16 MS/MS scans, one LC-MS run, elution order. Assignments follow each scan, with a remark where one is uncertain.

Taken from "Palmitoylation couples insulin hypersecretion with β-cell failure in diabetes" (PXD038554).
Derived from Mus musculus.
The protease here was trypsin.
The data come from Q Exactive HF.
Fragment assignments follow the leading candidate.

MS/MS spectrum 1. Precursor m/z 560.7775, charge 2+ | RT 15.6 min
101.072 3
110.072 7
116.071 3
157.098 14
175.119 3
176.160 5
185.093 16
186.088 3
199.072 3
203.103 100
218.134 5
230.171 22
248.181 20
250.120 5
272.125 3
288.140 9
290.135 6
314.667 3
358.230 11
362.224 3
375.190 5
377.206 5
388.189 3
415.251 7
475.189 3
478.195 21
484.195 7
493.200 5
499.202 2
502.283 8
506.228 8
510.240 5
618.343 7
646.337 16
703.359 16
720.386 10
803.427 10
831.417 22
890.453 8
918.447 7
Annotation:
y2 +PS 203.103
y3 +S 290.135
b1 +(+229.16)-Q 358.230
b2 +G 415.251
b3 +S 502.283
b5 +GS 646.337
b6 +G 703.359
b7 +Q 831.417
b8 +S 918.447
y2-H2O 185.093
y3-H2O 272.125
a5 618.343
a7 803.427
a8 890.453
int GQ 186.088
imm. Q 101.072
tag ion 230.171
Proposed sequence: (+229.16)-QGSGSGQSPS
Certainty: very high
Not ruled out: n/a
Calculated mass: 1119.5359 Da; Mass error: +4.0 ppm; Intensity explained: 63%; Precursor neutral mass: 1119.540 Da; Residues whose order the peaks leave open: G4-S5, P9-S10

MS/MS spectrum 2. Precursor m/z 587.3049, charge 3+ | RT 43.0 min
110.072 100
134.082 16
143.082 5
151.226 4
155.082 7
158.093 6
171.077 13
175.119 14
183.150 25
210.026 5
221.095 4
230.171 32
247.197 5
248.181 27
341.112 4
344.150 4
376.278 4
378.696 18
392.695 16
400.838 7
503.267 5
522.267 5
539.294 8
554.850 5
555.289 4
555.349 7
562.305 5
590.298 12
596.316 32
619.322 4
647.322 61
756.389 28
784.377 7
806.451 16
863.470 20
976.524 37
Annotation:
y1 +R 175.119
y5 539.294
y6 +G 596.316
y8 +PI 806.451
y9 +G 863.470
y10 +P(+15.99) 976.524
b3 +(+229.16)-DGT 503.267
b4 +S 590.298
b5 +G 647.322
b6 +H 784.377
b6++ 392.695
y1-NH3 158.093
y5-NH3 522.267
a4 562.305
a5 619.322
a6 756.389
int P(+15.99)G-CO 143.082
int GP 155.082
int P(+15.99)G 171.077
imm. H 110.072
tag ion 230.171
Proposed sequence: (+229.16)-DGTSGHP(+15.99)GPIGPP(+15.99)GPR
Certainty: moderate
Not ruled out: n/a
Precursor neutral mass: 1758.893 Da

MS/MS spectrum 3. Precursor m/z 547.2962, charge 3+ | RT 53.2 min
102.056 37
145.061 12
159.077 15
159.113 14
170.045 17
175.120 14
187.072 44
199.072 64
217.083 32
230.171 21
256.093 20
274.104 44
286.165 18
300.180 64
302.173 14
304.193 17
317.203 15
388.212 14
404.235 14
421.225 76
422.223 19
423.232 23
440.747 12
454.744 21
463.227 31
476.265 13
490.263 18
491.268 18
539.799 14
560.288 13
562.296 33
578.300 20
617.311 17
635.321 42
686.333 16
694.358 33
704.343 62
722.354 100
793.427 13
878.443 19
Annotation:
y1 +R 175.120
y5 463.227
y6 +V 562.296
b7++ 454.744
b8++ +A 490.263
b9++ +V 539.799
tag ion 230.171
Proposed sequence: (+229.16)-RGFSSGSAVVSGGSR
Certainty: moderate
Not ruled out: n/a
Precursor neutral mass: 1638.867 Da

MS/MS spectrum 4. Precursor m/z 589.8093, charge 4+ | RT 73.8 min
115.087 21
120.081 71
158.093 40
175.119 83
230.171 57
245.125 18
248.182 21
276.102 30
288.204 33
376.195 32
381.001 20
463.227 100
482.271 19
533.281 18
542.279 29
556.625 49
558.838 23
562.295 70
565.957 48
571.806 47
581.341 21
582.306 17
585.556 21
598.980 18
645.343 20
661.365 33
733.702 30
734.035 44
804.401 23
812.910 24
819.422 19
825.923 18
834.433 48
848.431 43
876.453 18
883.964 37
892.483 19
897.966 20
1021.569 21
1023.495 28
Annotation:
y1 +R 175.119
y4 +GGS 376.195
y5 +S 463.227
y6 +V 562.295
y7 +V 661.365
y10 +GSA 876.453
b16++ 812.910
b16+++ 542.279
b17++ +A 848.431
b17+++ 565.957
b18++ +V 897.966
b18+++ 598.980
y1-NH3 158.093
y2-NH3 245.125
b11-NH3++ 571.806
b12-NH3++ 645.343
b16-NH3++ 804.401
prec-NH3++++ 585.556
imm. F 120.081
tag ion 230.171
Proposed sequence: (+229.16)-GRGGGGGGFR(+14.02)GFSSGSAVVSGGSR
Certainty: very low
Not ruled out: (+229.16)-GR(+14.02)GGGGGGFRGFSSGSAVVSGGSR - very low
Localization is not certain.
Precursor neutral mass: 2355.208 Da

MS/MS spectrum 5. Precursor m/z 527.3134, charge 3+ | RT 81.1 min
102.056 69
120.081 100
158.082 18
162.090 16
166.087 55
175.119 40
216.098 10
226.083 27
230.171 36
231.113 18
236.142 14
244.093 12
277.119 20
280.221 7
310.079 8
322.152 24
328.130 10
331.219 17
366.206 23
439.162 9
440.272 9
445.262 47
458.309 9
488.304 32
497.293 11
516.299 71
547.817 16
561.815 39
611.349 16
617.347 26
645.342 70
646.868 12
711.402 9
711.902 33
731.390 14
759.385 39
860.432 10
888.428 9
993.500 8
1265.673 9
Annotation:
y1 +R 175.119
y4 +VAL 458.309
y8 993.500
b3++ +(+229.16)-K(+229.16)YE 440.272
b4++ +N 497.293
b5++ +E 561.815
b6++ +V 611.349
b7++ +A 646.868
imm. E 102.056
tag ion 230.171
Proposed sequence: (+229.16)-K(+229.16)YENEVALR
Certainty: high
Not ruled out: n/a
Calculated mass: 1578.9135 Da; Mass error: +3.1 ppm; Intensity explained: 24%; Precursor neutral mass: 1578.918 Da; Residues whose order the peaks leave open: Y2-E3

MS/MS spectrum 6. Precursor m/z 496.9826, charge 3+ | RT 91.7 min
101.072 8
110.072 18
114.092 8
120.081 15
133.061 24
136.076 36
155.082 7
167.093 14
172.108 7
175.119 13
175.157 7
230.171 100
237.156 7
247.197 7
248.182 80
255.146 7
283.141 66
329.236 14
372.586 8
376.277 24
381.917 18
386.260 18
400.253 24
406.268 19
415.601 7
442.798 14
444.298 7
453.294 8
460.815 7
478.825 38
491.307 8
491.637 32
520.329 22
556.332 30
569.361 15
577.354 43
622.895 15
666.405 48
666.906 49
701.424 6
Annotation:
y1 +K(+229.16) 376.277
y3 +GS 520.329
y4 +G 577.354
b2++ +(+229.16)-RS 237.156
b5++ +LVN 400.253
b3-NH3 569.361
prec-NH3+++ 491.307
tag ion 230.171
Proposed sequence: (+229.16)-RSLVNLGGSK(+229.16)
Certainty: very high
Not ruled out: n/a
Calculated mass: 1487.9190 Da; Mass error: +4.7 ppm; Intensity explained: 27%; Precursor neutral mass: 1487.926 Da; Residues whose order the peaks leave open: R1-S2, L3-N5, G8-S9

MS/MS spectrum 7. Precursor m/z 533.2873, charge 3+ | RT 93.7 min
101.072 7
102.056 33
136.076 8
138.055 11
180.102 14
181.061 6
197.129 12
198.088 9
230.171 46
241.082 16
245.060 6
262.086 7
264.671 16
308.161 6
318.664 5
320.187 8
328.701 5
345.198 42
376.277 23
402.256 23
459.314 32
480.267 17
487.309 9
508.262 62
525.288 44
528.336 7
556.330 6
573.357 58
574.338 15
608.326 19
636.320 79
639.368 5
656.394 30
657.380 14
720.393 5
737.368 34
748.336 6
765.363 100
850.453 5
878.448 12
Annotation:
y1 +K(+229.16) 376.277
y2 +T(-18.01) 459.314
y3 +N 573.357
y4 +M(+15.99) 720.393
b1 +(+229.16)-D 345.198
b2 +Y 508.262
b3 +Q 636.320
b4 +E 765.363
b5 +L 878.448
y3-NH3 556.330
y4-CH4SO 656.394
b4-NH3 748.336
a2 480.267
a3 608.326
a4 737.368
a5 850.453
int NT(-18.01) 198.088
int M(+15.99)N 262.086
imm. Q 101.072
imm. E 102.056
imm. Y 136.076
tag ion 230.171
Proposed sequence: (+229.16)-DYQELM(+15.99)NT(-18.01)K(+229.16)
Certainty: high
Not ruled out: n/a
Calculated mass: 1596.8223 Da; Mass error: +11.1 ppm; Intensity explained: 74%; Precursor neutral mass: 1596.840 Da; Residues whose order the peaks leave open: none

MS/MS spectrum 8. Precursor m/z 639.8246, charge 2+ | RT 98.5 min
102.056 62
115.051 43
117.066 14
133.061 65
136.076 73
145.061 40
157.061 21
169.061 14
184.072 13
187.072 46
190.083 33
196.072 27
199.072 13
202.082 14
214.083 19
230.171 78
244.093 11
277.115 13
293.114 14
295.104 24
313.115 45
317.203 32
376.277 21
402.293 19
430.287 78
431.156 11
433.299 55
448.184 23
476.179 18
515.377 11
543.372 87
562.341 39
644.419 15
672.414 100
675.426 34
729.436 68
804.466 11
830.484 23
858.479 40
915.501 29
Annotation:
y2 +GG 133.061
y3 +G 190.083
y4 +S 277.115
b1 +(+229.16)-S 317.203
b2 +L 430.287
b3 +L 543.372
b4 +E 672.414
b5 +G 729.436
b6 +E 858.479
b7 +G 915.501
y2-H2O 115.051
a2 402.293
a3 515.377
a4 644.419
a6 830.484
int GS-CO 117.066
int GS 145.061
int EG-H2O 169.061
int SGG-H2O 184.072
int EG 187.072
int SGG 202.082
int GEG 244.093
imm. E 102.056
tag ion 230.171
Proposed sequence: (+229.16)-SLLEGEGSSGGG
Certainty: very high
Not ruled out: n/a
Calculated mass: 1277.6302 Da; Mass error: +3.5 ppm; Intensity explained: 68%; Precursor neutral mass: 1277.635 Da; Residues whose order the peaks leave open: none

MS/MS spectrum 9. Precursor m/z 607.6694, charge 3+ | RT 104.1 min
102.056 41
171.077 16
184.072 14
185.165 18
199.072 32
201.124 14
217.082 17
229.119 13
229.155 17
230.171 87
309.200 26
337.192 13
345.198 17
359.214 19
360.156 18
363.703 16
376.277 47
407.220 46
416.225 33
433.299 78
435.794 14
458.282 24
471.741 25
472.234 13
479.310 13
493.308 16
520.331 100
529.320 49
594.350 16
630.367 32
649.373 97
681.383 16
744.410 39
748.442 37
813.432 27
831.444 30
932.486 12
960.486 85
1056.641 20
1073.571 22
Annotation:
y1 +K(+229.16) 376.277
y2 +G 433.299
y3 +S 520.331
y4 +Q(+0.98) 649.373
y5 +V 748.442
b1 +(+229.16)-E 359.214
b2 +V 458.282
b3 +A 529.320
b4 +T 630.367
b5 +N 744.410
b6 +S 831.444
b7 +E 960.486
b8 +L 1073.571
b6-H2O 813.432
a7 932.486
int SE-H2O 199.072
int VQ(+0.98)-CO 201.124
int SE 217.082
int VQ(+0.98) 229.119
imm. E 102.056
tag ion 230.171
Proposed sequence: (+229.16)-EVATNSELVQ(+0.98)SGK(+229.16)
Certainty: very high
Not ruled out: n/a
Calculated mass: 1819.9933 Da; Mass error: -3.8 ppm; Intensity explained: 71%; Precursor neutral mass: 1819.986 Da; Residues whose order the peaks leave open: none

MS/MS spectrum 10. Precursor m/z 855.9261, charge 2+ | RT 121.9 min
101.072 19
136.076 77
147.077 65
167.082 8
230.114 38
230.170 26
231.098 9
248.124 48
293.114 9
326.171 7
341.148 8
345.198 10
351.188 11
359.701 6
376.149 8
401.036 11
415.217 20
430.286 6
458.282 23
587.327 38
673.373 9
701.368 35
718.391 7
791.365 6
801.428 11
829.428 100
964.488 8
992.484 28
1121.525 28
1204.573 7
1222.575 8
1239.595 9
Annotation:
y1 +Q 147.077
y2 +T 248.124
b1 +(+229.16)-D 345.198
b2 +I 458.282
b3 +E 587.327
b4 +N 701.368
b5 +Q 829.428
b6 +Y 992.484
b7 +E 1121.525
b8 +T 1222.575
y2-H2O 230.114
y2-NH3 231.098
b8-H2O 1204.573
a2 430.286
a4 673.373
a5 801.428
int YE 293.114
imm. Q 101.072
imm. Y 136.076
tag ion 230.170
Proposed sequence: (+229.16)-DIENQYETQITQ
Certainty: very high
Not ruled out: n/a
Calculated mass: 1709.8311 Da; Mass error: +3.8 ppm; Intensity explained: 84%; Precursor neutral mass: 1709.838 Da; Residues whose order the peaks leave open: Q9-I10

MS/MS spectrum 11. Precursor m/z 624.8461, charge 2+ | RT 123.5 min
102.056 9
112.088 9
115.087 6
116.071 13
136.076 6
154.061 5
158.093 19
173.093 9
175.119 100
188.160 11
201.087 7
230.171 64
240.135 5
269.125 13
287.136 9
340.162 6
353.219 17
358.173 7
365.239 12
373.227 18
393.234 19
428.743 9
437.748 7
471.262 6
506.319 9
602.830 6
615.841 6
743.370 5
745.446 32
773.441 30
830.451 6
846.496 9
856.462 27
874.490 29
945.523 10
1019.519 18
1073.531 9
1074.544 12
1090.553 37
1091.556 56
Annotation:
y1 +R 175.119
y7 743.370
y8 +L 856.462
b1 +(+229.16)-Y 393.234
b2 +L 506.319
b5 +D(-18.01)GL 773.441
b6 +T 874.490
b7 +A 945.523
y1-NH3 158.093
y2-NH3 287.136
y3-NH3 358.173
a1 365.239
a5 745.446
a6 846.496
prec-H2O++ 615.841
int TA 173.093
int AE 201.087
imm. E 102.056
imm. R-NH3 112.088
imm. Y 136.076
tag ion 230.171
Proposed sequence: (+229.16)-YLD(-18.01)GLTAER
Certainty: high
Not ruled out: n/a
Calculated mass: 1247.6713 Da; Mass error: +5.1 ppm; Intensity explained: 62%; Precursor neutral mass: 1247.678 Da; Residues whose order the peaks leave open: D3-L5

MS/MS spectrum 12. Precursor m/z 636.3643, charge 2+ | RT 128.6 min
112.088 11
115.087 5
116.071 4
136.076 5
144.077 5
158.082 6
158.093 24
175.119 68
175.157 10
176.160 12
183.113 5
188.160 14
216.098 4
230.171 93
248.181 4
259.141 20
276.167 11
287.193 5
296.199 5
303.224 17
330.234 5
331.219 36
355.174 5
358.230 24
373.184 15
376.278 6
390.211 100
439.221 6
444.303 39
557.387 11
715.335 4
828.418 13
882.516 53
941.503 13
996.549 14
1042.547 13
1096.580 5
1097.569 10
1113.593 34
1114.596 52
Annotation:
y1 +R 175.119
y2 +T 276.167
y3 +N 390.211
y6 +D(-18.01)ID 715.335
y7 +L 828.418
y8 +L 941.503
b1 +(+229.16)-T 331.219
b2 +L 444.303
b3 +L 557.387
b6 +D(-18.01)ID 882.516
y1-NH3 158.093
y2-NH3 259.141
y3-NH3 373.184
a1 303.224
int NT 216.098
int LD(-18.01)ID 439.221
imm. R-NH3 112.088
tag ion 230.171
Proposed sequence: (+229.16)-TLLD(-18.01)IDNTR
Certainty: low
Not ruled out: (+229.16)-TLLDID(-18.01)NTR - low
Localization is not certain.
Precursor neutral mass: 1270.714 Da

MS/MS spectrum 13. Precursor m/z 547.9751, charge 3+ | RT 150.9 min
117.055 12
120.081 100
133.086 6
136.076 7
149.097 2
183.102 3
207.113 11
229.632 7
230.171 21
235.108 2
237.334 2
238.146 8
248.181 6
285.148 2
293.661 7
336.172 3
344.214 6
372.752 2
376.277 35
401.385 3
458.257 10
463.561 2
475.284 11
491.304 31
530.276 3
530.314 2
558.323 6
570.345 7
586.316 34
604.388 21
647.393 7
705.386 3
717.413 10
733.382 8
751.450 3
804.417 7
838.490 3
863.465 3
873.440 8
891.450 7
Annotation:
y1 +K(+229.16) 376.277
y2 +D 491.304
y3 +I 604.388
y4 +F 751.450
y5 +S 838.490
b1 +(+229.16)-N 344.214
b2 +N 458.257
b3 +Q 586.316
b4 +F 733.382
b5 +A 804.417
b6 +S 891.450
b6-H2O 873.440
a3 558.323
a4 705.386
a6 863.465
int SF-CO 207.113
int SF 235.108
imm. F 120.081
tag ion 230.171
Proposed sequence: (+229.16)-NNQFASFIDK(+229.16)
Certainty: very high
Not ruled out: n/a
Calculated mass: 1640.8928 Da; Mass error: +6.5 ppm; Intensity explained: 74%; Precursor neutral mass: 1640.903 Da; Residues whose order the peaks leave open: none

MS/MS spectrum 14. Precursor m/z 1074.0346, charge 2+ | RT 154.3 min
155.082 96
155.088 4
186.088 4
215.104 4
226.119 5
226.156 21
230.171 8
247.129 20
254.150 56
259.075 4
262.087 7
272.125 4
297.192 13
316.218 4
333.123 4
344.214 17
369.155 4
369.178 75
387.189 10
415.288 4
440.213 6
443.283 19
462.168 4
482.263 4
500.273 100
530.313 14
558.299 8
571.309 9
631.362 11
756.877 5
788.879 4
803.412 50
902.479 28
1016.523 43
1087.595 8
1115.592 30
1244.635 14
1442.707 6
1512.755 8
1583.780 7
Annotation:
y2 +DL 247.129
y5 +PGV 500.273
y6 +A 571.309
b1 +(+229.16)-N 344.214
b2 +V 443.283
b3 +S 530.313
b4 +T 631.362
b6 +GD 803.412
b7 +V 902.479
b8 +N 1016.523
b9 +V 1115.592
b10 +E 1244.635
y5-H2O 482.263
b13-CH4SO 1512.755
b14-CH4SO 1583.780
a1 316.218
a2 415.288
a9 1087.595
int PG 155.082
int NA 186.088
int DV 215.104
int APG 226.119
int PGV 254.150
int M(+15.99)N 262.087
int GDV 272.125
int M(+15.99)NA 333.123
int PGVD 369.178
int EM(+15.99)NA 462.168
tag ion 230.171
Proposed sequence: (+229.16)-NVSTGDVNVEM(+15.99)NAAPGVDL
Certainty: very high
Not ruled out: n/a
Calculated mass: 2146.0415 Da; Mass error: +6.1 ppm; Intensity explained: 89%; Precursor neutral mass: 2146.055 Da; Residues whose order the peaks leave open: G5-D6, M11-A13, P15-V17, D18-L19

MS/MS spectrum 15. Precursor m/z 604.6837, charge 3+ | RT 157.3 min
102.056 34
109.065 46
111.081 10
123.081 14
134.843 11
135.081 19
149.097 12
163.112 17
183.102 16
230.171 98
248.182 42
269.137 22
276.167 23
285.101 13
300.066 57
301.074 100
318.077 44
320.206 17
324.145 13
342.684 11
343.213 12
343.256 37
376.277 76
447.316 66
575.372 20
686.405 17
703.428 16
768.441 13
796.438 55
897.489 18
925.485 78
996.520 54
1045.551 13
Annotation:
y1 +K(+229.16) 376.277
y2 +A 447.316
y3 +Q 575.372
y4 +Q 703.428
b1 +(+229.16)-L 343.256
b5 796.438
b6 +E 925.485
b7 +A 996.520
y4-NH3 686.405
a6 897.489
imm. E 102.056
tag ion 230.171
Proposed sequence: (+229.16)-LND(-18.01)LEEALQQAK(+229.16)
Certainty: low
Not ruled out: (+229.16)-LNDLE(-18.01)EALQQAK(+229.16) - very low
Localization is not certain.
Precursor neutral mass: 1811.029 Da

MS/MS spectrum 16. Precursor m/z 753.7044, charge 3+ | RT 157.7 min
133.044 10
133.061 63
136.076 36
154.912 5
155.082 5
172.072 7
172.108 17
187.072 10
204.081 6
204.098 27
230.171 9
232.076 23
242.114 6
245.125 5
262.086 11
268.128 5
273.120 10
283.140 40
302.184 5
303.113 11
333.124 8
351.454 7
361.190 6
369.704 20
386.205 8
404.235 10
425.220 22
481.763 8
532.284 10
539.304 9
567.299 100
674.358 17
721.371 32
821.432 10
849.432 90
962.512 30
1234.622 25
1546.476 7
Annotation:
b2 +(+229.16)-SS 404.235
b3 +Y 567.299
b5 +PG 721.371
b6 +Q 849.432
b7 +I 962.512
b10 +TGN 1234.622
y2-H2O 187.072
a3 539.304
a6 821.432
int PG 155.082
int GN 172.072
int TGN 273.120
int PGQ 283.140
int GNM 303.113
int ITGN 386.205
imm. C(cam) 133.044
imm. Y 136.076
tag ion 230.171
Proposed sequence: (+229.16)-SSYPGQITGNMIC(+57.02)VGFLEG
Certainty: high
Not ruled out: n/a
Calculated mass: 2258.0914 Da; Mass error: -0.0 ppm; Intensity explained: 62%; Precursor neutral mass: 2258.091 Da; Residues whose order the peaks leave open: S1-S2, P4-G5, T8-N10, M11-G19